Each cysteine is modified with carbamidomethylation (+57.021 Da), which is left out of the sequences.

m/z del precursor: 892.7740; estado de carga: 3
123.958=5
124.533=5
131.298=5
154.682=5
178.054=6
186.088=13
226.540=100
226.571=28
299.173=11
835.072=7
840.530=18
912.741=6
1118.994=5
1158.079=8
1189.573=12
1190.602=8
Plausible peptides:
1. NALPPVTTHNM(ox)ADDNNDPILTQIR [tentative]
Precursor neutral mass: 2675.300 Da
Peak assignments: 186.088 [b2], 299.173 [b3], 840.530 [y7], 1189.573 [y21++]

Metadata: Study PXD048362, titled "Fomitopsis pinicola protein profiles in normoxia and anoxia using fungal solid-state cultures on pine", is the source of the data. The material is from Fomitopsis pinicola. The peptides come from proteins digested with trypsin. The mass spectrometer was Orbitrap Exploris 480.